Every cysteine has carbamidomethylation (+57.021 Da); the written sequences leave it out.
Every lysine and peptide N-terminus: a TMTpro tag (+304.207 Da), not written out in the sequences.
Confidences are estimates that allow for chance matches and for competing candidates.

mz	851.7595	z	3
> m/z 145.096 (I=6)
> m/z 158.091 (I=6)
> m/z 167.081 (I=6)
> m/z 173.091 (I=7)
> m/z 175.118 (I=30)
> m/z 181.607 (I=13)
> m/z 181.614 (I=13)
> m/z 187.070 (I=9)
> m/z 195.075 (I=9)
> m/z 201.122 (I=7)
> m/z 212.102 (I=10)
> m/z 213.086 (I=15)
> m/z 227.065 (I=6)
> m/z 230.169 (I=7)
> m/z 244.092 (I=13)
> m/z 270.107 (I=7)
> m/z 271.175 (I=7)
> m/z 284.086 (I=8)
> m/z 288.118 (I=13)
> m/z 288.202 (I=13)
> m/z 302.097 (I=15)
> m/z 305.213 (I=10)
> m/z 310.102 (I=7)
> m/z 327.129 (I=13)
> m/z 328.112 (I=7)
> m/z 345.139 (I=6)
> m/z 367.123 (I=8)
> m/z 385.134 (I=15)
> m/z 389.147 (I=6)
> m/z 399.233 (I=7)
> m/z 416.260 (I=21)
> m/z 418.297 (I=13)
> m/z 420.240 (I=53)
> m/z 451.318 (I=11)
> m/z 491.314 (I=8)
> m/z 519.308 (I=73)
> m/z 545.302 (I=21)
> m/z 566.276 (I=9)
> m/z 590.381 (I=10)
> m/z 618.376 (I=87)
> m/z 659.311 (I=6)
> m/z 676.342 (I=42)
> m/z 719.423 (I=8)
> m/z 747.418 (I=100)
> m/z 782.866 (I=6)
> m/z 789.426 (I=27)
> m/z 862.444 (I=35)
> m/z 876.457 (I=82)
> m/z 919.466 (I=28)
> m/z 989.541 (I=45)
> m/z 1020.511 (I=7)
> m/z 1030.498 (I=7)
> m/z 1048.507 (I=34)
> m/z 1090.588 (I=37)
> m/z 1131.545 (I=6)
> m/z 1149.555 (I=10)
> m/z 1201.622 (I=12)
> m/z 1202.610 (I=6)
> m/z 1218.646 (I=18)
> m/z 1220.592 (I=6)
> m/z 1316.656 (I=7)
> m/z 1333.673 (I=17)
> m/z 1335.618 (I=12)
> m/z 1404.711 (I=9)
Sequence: DVVEN[Deamidated]GETADQTLSLMEQLR
Match confidence: high
Mods: deamidation on N5
Precursor error: -1.3 ppm
Backbone bonds with an ion: 19 of 19
Order not fixed by the main ion series: none
Explained peaks: y1 at 175.118 | y2 at 288.202 | y3 at 416.260 | y4 at 545.302 | y5 at 676.342 | y6 at 789.426 | y7 at 876.457 | y8 at 989.541 | y9 at 1090.588 | y10 at 1218.646 | y11 at 1333.673 | y12 at 1404.711 | b1 at 420.240 | b2 at 519.308 | b3 at 618.376 | b4 at 747.418 | b5 at 862.444 | b6 at 919.466 | b7 at 1048.507 | b8 at 1149.555 | b9 at 1220.592 | b10 at 1335.618 | y1-NH3 at 158.091 | y2-NH3 at 271.175 | y3-NH3 at 399.233 | y5-NH3 at 659.311 | y10-NH3 at 1201.622 | y11-NH3 at 1316.656 | b7-H2O at 1030.498 | b8-H2O at 1131.545 | a2 at 491.314 | a3 at 590.381 | a4 at 719.423 | a7 at 1020.511 | int. TA-CO at 145.096 | int. TA at 173.091 | int. GE at 187.070 | int. LS at 201.122 | int. DQ at 244.092 | int. GET-H2O at 270.107 | int. EN[Deamidated]G-H2O at 284.086 | int. GET at 288.118 | int. EN[Deamidated]G at 302.097 | int. DQT-H2O at 327.129 | int. DQT at 345.139 | int. MEQ at 389.147 | cleaved tag at 305.213

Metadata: Sampled organism(s): Homo sapiens. Experimental condition: material: Merkel cell carcinoma cells. enzyme=trypsin. Precursors were fragmented using HCD; instrument: Orbitrap Eclipse.